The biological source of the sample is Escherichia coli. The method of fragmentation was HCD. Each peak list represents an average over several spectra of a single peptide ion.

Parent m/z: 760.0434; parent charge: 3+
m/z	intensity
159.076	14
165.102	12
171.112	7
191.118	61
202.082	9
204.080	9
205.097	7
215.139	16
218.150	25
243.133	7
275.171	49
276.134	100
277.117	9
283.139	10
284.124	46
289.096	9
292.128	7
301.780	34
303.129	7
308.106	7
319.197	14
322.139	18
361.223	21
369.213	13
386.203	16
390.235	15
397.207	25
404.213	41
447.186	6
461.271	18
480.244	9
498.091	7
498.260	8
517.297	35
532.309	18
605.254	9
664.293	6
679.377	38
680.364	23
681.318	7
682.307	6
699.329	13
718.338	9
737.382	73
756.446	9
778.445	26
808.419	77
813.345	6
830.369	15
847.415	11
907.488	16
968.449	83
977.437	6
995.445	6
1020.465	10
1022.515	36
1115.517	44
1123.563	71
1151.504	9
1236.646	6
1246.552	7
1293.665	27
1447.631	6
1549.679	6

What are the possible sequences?
S[+79.9663]KTALWAFGLTDEVFAAATAK
Assignment confidence: very likely, 90%
Runners-up: SKT[+79.9663]ALWAFGLTDEVFAAATAK (long shot, 10%)
Positional isomers that this scan does not fully resolve.

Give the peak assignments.
276.134 (AFG internal), 1123.563 (y11), 679.377 (y7), 1022.515 (y10), 1293.665 (y13), 778.445 (y8), 218.150 (y2), 532.309 (y6), 461.271 (y5), 907.488 (y9), 390.235 (y4), 319.197 (y3), 1236.646 (y12)